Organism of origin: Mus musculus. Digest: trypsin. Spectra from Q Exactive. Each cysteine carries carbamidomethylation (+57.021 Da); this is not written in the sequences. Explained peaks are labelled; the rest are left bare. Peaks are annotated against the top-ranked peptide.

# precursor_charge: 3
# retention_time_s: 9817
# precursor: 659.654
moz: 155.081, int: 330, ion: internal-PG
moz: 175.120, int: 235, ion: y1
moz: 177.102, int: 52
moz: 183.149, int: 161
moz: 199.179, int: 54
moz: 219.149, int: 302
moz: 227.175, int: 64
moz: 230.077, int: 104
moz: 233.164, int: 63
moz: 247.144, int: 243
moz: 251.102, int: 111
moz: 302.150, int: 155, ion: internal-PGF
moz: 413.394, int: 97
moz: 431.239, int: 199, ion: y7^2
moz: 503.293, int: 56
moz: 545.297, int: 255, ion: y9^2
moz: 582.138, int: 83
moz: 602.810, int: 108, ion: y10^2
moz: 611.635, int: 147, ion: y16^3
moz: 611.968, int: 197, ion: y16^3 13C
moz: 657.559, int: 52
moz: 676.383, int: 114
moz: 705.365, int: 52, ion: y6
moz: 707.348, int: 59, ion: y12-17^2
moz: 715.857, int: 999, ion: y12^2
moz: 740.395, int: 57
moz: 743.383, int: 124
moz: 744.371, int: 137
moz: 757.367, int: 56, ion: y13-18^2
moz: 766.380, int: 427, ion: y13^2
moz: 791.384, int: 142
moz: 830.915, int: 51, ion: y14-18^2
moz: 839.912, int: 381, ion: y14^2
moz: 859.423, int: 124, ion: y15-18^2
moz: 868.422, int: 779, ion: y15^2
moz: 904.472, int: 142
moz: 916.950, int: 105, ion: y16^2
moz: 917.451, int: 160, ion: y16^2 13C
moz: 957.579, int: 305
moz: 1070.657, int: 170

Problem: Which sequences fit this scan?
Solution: GSPGFTPEDLDRLVACSR (very strong)